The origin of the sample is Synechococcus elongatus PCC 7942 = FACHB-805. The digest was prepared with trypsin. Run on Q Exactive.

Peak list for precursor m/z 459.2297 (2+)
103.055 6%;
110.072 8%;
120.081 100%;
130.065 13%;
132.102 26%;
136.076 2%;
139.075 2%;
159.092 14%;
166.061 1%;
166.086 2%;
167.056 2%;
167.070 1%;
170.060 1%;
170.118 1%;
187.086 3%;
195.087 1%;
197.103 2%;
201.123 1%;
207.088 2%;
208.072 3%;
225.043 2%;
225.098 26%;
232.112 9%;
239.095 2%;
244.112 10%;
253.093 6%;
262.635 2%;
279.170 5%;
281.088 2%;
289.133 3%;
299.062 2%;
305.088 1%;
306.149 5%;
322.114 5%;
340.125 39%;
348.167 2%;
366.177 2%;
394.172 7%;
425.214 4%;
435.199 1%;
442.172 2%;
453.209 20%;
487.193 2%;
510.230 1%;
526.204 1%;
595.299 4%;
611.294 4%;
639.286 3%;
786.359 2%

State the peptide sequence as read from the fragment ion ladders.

The precursor, m/z 459.2297 with charge state 2+, has neutral mass 916.445 Da.

The b ladder begins at 1.007 (a proton) and is read from the N-terminus:
b2 225.098: +224.091 = maybe H + S; order not shown
b3 340.125: +115.027 = D
b4 453.209: +113.084 = L/I
b5 639.286: +186.077 = W
b6 786.359: +147.073 = F
Between the last b ion and the whole peptide (MH+ - H2O): 113.08 = L/I

These steps get as far as [224.091]DLWFL, leaving the gaps open. L = Leu or Ile.

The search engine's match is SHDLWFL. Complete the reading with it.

SH weighs 224.091, for the gap of 224.091.
The peptide's calculated mass is 916.444 Da.

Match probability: 0.95
Assignments: imm. F = 120.081, b(3)+ = 340.125, b(2)+ = 225.098, y(1)+ = 132.102, b(4)+ = 453.209, imm. W = 159.092, imm. H = 110.072, internal HD = 253.093, b(3)-H2O+ = 322.114, y(2)+ = 279.170, a(4)+ = 425.214, a(5)+ = 611.294, b(5)+ = 639.286, b(6)+ = 786.359, a(2)+ = 197.103, internal HDL = 366.177, b(2)-H2O+ = 207.088, b(4)-H2O+ = 435.199